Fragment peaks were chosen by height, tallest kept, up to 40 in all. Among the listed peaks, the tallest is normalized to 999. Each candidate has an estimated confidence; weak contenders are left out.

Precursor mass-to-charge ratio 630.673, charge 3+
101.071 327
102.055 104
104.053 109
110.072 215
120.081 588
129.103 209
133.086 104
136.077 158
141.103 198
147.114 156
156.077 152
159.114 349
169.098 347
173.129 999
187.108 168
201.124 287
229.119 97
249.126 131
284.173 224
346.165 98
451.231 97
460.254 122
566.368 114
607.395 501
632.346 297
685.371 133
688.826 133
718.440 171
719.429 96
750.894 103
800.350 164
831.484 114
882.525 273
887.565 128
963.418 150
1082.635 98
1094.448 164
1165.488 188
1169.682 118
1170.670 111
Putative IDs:
#1 SLQSASFSSIFQPLIHK: high
Mods: none; Calculated mass: 1889.0047 Da; Intensity explained: 48%; Cleavages seen: 7 of 16; Source protein: Sigma-like sequence protein 1, mitochondrial (SLS1, P42900); Residues: 401-417; Neutral mass: 1888.997 Da; Order taken from the database: S1-L2, Q3-F7, S9-I10, F11-Q12, P13-I15
Assigned peaks: 101.07 (imm. Q) | 110.07 (imm. H) | 120.08 (imm. F) | 129.10 (y1-H2O) | 147.11 (y1) | 173.13 (a2) | 201.12 (b2) | 284.17 (y2) | 607.40 (y5) | 882.53 (y7) | 1082.64 (y9) | 1169.68 (y10)

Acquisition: The sample originates from Saccharomyces cerevisiae. The protease used was trypsin.